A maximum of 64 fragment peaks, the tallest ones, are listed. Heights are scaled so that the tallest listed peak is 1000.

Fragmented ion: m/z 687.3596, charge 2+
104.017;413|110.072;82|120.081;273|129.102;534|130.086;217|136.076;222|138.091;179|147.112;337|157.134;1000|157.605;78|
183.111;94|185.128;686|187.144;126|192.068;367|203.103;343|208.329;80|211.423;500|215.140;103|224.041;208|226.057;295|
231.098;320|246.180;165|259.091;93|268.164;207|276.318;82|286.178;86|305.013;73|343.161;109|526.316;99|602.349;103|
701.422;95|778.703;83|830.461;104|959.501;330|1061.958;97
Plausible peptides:
- ALTEEEVENIVK, very high, 99%
Calculated mass: 1372.7086 Da
Explained intensity: 61%
Bonds covered: 8 of 11
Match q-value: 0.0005
Protein: Probable NADH-dependent flavin oxidoreductase YqiG (yqiG, P54524)
Assignments:
104.017;413 none|110.072;82 none|120.081;273 none|129.102;534 y1-H2O|130.086;217 y1-NH3|136.076;222 none|138.091;179 none|147.112;337 y1|157.134;1000 a2|157.605;78 none|
183.111;94 none|185.128;686 b2|187.144;126 int LT-CO|192.068;367 none|203.103;343 int TE-CO|208.329;80 none|211.423;500 none|215.140;103 int LT|224.041;208 none|226.057;295 none|
231.098;320 int TE|246.180;165 y2|259.091;93 int EE|268.164;207 b3-H2O|276.318;82 none|286.178;86 b3|305.013;73 none|343.161;109 int VEN|526.316;99 none|602.349;103 y5|
701.422;95 y6|778.703;83 none|830.461;104 y7|959.501;330 y8|1061.958;97 none

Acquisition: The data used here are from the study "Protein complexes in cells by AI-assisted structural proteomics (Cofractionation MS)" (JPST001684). The sample material stems from Bacillus subtilis subsp. subtilis str. 168. The sample: strain: 168. The digesting enzyme was trypsin. Measurements were performed with Q Exactive as the instrument.